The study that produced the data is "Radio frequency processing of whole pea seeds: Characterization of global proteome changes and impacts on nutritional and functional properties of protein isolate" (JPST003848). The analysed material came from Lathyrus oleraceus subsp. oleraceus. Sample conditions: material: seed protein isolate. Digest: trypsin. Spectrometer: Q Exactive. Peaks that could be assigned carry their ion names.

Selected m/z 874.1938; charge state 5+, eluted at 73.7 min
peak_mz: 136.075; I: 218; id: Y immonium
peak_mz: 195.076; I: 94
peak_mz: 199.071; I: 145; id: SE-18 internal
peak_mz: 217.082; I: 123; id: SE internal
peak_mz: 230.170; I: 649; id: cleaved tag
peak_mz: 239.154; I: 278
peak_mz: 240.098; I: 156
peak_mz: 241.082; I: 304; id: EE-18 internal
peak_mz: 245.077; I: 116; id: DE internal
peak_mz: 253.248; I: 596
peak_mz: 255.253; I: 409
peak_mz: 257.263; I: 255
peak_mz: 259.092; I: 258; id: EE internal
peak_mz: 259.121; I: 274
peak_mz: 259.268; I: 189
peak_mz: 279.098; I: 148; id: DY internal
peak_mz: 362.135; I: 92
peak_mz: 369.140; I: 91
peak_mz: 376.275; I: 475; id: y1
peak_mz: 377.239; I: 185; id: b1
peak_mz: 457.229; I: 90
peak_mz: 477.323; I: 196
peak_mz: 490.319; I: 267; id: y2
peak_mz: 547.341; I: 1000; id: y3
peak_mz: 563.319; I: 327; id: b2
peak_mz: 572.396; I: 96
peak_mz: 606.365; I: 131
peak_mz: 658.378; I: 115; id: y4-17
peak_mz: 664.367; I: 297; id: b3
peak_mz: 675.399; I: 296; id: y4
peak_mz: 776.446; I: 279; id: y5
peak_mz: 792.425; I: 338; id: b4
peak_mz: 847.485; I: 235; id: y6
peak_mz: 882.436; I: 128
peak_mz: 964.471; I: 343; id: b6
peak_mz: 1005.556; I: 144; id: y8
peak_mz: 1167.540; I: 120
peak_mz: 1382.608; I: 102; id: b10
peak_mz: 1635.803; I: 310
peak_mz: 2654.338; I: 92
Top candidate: [+229.1629]-FWTQGDSDSEEEEQSDYDEEIENAAVESAATQGNK[+229.1629]
Match probability: 90%
Alternative assignments: none close
Formula: C177[13C]8H274N44[15N]2O76
Calculated monoisotopic mass: 4365.9199 Da
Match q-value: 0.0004
Species: Pisum sativum
Stretches of unproven order: G5-D6, S7-E10, E11-E27, S28-A29